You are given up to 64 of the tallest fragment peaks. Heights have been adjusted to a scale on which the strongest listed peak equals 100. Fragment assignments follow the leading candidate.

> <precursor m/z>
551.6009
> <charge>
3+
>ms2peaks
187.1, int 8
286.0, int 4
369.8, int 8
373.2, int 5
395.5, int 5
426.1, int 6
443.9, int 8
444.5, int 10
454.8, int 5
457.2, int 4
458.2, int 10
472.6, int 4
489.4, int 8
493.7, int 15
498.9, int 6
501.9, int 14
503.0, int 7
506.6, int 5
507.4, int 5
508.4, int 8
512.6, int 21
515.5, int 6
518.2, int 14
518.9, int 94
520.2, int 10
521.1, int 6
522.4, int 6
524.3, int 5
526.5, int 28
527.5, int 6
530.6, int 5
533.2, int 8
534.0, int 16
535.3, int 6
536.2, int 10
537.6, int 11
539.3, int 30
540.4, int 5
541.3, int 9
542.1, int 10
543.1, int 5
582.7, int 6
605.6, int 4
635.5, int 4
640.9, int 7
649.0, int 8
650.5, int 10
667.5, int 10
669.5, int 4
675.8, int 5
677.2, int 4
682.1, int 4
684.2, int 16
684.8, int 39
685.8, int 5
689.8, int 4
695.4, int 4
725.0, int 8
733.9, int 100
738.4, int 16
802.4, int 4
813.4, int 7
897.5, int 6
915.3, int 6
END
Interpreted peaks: {"539.3": "y4", "667.5": "y5 +Q", "738.4": "y6 +A", "369.8": "y6^2+", "454.8": "y8^2+ +GL", "684.2": "y13^2+", "733.9": "y14^2+ +V", "187.1": "b2 +SV", "802.4": "b9", "458.2": "b10^2+ +L", "493.7": "b11^2+ +A", "635.5": "y13-H3PO4^2+", "725.0": "y14-H2O^2+", "518.9": "precursor-H3PO4^3+", "540.4": "y4 isotope"}
Potential peptides:
1. SVVSGDLSGLAQS(ph)PQK 0.99
Modified residues: phosphorylation on S13; Molecular formula: C66H114N19O28P; Monoisotopic mass: 1651.7818 Da; Mass error: -0.6 ppm; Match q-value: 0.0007; Observed mass: 1651.781 Da; Order not shown by the fragments: S1-V2, S4-S8, S13-K16

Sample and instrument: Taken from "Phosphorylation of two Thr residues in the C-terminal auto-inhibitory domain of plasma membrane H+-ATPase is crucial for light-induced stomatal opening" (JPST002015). Organism of origin: Arabidopsis thaliana. Conditions of this sample: material: guard cell protoplasts; extract: phosphopeptides (HAMMOC enrichment). Digest: trypsin. Measured on LTQ Orbitrap. MS2 resolution: low (0.5 m/z tolerance).